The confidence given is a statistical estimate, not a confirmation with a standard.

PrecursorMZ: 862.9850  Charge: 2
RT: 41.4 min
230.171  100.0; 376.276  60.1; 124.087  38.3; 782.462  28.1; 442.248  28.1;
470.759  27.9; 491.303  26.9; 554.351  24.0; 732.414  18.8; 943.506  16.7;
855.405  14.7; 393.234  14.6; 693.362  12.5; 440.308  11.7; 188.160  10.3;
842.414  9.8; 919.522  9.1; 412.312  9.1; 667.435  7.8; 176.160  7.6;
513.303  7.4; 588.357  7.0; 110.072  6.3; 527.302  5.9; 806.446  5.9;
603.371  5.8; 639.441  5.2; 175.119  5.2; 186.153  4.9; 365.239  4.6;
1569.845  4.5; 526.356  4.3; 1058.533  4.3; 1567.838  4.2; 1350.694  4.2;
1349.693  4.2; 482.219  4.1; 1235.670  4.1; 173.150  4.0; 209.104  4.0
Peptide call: [+229.1629]-PLNIDHLSDDK[+229.1629] (secure)
Molecular formula: C70[13C]8H127N17[15N]2O24
Error: +2.6 ppm
Explained intensity: 59%
Bonds covered: 8 of 10
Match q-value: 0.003
Protein match: Troponin T, fast skeletal muscle (Tnnt3, Q9QZ47)
Position in protein: 199-209
Marked peaks: [(110.072, "H immonium"), (230.171, "whole tag"), (376.276, "y1"), (412.312, "a2"), (440.308, "b2"), (491.303, "y2"), (526.356, "a3"), (554.351, "b3"), (639.441, "a4"), (667.435, "b4"), (693.362, "y4"), (782.462, "b5"), (806.446, "y5"), (919.522, "b6"), (943.506, "y6"), (1058.533, "y7"), (1349.693, "b10"), (1350.694, "b10 isotope")]

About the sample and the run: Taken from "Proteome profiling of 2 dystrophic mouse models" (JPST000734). Sample origin: Mus musculus. Experimental condition: strain: C57BL/6 background; material: tibialis anterior muscle; health: mixed: healthy and Duchenne muscular dystrophy models; time: 16 weeks of age; multiplexed genotypes: wild type, mdx, mdx52 (3 mice each); fraction: IEF fraction 43. Proteins were digested with trypsin. Instrument: Q Exactive, HCD.